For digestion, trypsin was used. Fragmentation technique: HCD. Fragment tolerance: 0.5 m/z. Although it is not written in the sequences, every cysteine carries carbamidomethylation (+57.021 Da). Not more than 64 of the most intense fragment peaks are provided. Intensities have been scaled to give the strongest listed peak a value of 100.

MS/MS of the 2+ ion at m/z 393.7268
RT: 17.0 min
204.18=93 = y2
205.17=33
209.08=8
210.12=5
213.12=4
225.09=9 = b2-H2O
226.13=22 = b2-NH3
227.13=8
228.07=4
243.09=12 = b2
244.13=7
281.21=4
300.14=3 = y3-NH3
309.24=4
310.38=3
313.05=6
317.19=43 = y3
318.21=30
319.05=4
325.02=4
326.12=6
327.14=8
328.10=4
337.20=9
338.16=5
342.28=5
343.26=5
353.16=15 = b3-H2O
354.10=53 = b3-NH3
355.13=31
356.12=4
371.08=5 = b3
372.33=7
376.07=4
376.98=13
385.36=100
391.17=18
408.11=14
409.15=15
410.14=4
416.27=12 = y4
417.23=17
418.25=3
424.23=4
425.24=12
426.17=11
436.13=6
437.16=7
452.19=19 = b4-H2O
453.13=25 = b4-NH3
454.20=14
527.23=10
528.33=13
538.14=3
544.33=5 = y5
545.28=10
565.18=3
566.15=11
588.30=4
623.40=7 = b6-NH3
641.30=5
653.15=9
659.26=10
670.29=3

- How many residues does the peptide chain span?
  Its length is 7 residues.

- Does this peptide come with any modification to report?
  No, none.

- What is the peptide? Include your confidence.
  QNQVIGK
Assignment confidence: very likely

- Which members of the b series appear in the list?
  b2 and b3.